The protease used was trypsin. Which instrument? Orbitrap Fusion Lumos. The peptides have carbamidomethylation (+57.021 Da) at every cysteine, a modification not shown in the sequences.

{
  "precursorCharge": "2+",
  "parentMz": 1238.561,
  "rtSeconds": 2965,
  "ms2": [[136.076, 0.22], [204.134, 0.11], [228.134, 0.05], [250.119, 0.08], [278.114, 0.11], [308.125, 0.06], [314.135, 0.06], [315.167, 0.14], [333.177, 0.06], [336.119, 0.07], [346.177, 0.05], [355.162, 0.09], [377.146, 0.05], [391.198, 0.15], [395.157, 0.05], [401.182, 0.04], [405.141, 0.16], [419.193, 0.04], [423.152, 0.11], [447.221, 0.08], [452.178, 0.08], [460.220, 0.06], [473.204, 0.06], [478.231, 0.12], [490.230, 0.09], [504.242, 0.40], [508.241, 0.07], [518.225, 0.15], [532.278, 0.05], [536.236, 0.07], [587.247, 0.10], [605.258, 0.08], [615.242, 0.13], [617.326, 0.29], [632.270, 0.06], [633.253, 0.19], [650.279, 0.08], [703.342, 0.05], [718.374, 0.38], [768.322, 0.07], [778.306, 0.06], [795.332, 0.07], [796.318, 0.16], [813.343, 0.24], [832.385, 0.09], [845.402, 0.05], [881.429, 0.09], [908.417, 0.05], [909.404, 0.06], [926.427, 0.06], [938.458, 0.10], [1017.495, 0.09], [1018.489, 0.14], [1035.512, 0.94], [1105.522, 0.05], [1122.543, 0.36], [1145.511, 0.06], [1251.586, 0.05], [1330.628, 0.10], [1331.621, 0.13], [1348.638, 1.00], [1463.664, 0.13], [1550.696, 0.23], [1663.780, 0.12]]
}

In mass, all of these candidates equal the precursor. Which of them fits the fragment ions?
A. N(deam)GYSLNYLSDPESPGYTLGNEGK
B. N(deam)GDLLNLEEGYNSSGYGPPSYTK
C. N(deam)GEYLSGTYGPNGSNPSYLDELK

N(deam)GYSLNYLSDPESPGYTLGNEGK, choice A. Counting the matched b and y ions gives 21 for A, 0 for B and 0 for C.

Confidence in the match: 98%
Peak annotations: 136.076 (immonium Y), 204.134 (y2), 228.134 (internal-LN), 250.119 (internal-NY-CO), 278.114 (internal-NY), 308.125 (a3), 314.135 (internal-PES), 315.167 (y3-H2O), 333.177 (y3), 336.119 (b3), 391.198 (internal-LNY), 395.157 (a4), 405.141 (b4-H2O), 419.193 (internal-PGYT), 423.152 (b4), 447.221 (y4), 478.231 (internal-YSLN), 504.242 (y5), 508.241 (a5), 518.225 (b5-H2O), 532.278 (internal-PGYTL), 536.236 (b5), 617.326 (y6), 632.270 (b6-H2O), 633.253 (b6-NH3), 650.279 (b6), 718.374 (y7), 795.332 (b7-H2O), 796.318 (b7-NH3), 813.343 (b7), 881.429 (y8), 908.417 (b8-H2O), 909.404 (b8-NH3), 926.427 (b8), 938.458 (y9), 1017.495 (y10-H2O), 1018.489 (y10-NH3), 1035.512 (y10), 1105.522 (y11-NH3), 1122.543 (y11), 1251.586 (y12), 1330.628 (y13-H2O), 1331.621 (y13-NH3), 1348.638 (y13), 1463.664 (y14), 1550.696 (y15), 1663.780 (y16)